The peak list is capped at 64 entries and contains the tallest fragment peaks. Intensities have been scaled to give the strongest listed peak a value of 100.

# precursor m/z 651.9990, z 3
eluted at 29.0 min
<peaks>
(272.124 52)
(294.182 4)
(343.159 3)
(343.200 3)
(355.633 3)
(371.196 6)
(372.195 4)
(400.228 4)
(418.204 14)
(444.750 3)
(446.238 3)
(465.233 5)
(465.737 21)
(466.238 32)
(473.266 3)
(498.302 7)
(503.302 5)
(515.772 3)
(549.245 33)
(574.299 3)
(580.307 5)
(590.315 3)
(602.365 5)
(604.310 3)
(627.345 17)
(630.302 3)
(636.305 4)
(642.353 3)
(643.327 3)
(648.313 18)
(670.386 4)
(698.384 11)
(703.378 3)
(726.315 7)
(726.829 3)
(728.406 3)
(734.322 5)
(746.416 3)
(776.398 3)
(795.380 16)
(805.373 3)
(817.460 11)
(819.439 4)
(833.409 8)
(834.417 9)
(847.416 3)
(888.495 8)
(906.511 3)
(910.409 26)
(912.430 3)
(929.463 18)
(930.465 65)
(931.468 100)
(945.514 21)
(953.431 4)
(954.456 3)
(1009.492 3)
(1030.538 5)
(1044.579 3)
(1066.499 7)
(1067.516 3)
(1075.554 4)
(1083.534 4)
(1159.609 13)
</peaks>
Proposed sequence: KGAFVVGSAAGVDFVMGDAR
ID confidence: almost certain, 99%
Mods: none
Monoisotopic mass: 1952.9778 Da
Precursor error: -1.4 ppm
Explained intensity: 40%
Backbone bonds with an ion: 11 of 19
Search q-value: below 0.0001
Order not fixed by the main ion series: K1-V5, G7-S8, G17-R20
Interpreted peaks: 272.124 (int. GVD) | 343.159 (int. AGVD) | 343.200 (int. VVGS) | 400.228 (b9-H2O++) | 418.204 (y4) | 444.750 (b10++) | 473.266 (b11++) | 503.302 (b5) | 549.245 (y5) | 580.307 (b13++) | 602.365 (b6) | 630.302 (y6-H2O) | 648.313 (y6) | 703.378 (b15++) | 728.406 (b8-H2O) | 746.416 (b8) | 795.380 (y7) | 817.460 (b9) | 888.495 (b10) | 910.409 (y8) | 945.514 (b11) | 1044.579 (b12) | 1066.499 (y10) | 1159.609 (b13)

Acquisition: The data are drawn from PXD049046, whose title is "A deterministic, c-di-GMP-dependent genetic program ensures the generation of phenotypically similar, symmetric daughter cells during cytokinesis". The analysed material came from Myxococcus xanthus. Sample conditions: material: cells; treatment: biotin 100 µM and cephalexin 35 µg/ml; time: 4 h; medium: 1% CTT liquid medium; extract: streptavidin enrichment of biotinylated proteins, on-bead tryptic digest. Protein cleavage by trypsin. Which instrument and fragmentation? Orbitrap Exploris 480 and HCD.